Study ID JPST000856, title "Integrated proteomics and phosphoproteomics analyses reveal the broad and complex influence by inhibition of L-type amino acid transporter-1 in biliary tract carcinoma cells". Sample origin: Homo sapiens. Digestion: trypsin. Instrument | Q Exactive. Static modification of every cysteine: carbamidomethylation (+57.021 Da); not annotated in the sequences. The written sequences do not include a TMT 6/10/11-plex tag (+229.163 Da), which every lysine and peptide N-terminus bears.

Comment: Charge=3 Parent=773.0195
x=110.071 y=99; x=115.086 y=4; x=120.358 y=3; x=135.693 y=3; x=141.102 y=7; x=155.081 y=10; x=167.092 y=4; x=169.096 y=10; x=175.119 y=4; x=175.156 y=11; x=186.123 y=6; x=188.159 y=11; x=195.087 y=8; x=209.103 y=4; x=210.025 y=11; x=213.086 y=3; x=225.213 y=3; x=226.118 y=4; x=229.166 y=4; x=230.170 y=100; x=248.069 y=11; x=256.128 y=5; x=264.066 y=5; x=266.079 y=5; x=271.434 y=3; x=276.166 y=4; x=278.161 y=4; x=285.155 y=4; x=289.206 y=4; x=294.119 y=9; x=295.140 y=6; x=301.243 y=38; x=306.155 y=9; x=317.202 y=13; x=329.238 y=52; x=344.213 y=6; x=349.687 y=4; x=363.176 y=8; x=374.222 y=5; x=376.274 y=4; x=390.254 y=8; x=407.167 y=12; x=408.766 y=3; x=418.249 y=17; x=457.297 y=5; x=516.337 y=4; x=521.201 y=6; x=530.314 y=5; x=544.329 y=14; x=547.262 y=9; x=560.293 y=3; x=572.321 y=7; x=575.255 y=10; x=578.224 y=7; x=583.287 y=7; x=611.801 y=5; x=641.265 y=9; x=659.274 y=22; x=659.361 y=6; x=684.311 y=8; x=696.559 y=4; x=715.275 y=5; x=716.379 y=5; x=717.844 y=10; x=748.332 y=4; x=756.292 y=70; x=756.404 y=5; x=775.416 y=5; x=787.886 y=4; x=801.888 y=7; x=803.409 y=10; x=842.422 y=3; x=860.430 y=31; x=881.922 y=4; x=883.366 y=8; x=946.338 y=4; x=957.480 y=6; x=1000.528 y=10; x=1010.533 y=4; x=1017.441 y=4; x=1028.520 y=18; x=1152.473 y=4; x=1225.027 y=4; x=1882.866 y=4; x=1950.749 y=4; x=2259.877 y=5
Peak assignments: 266.079 y2 +CS, 521.201 y5 +PAS, 578.224 y6 +G, 715.275 y7 +H, 883.366 y9 +PA, 1152.473 y12 +GPD, 317.202 b1 +S, 418.249 b2 +T, 572.321 b4 +PG, 659.361 b5 +S, 716.379 b6 +G, 803.409 b7 +S, 860.430 b8 +G, 957.480 b9 +P, 1028.520 b10 +A, 583.287 b11^2+ +H, 611.801 b12^2+ +G, 717.844 b14^2+ +PD, 801.888 b16^2+ +PA, 248.069 y2-H2O, 842.422 b8-H2O, 289.206 a1, 390.254 a2, 544.329 a4, 775.416 a7, 1000.528 a10, 226.118 int(GPA), 256.128 int(TPG), 306.155 int(PAH), 363.176 int(GPAH), 407.167 int(HGPD), 575.255 int(PAHGPD), 110.071 immonium H, 230.170 intact tag
Proposed peptide: STPGSGSGPAHGPDPAHGPASCS, 99%
PTMs: only the fixed ones; Theoretical neutral mass: 2316.0392 Da; Precursor error: -1.1 ppm; Backbone bonds with an ion: 16 of 22; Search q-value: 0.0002; From protein: Transcription factor MafF (MAFF, Q9ULX9); Protein positions: 142-164; Measured neutral mass: 2316.037 Da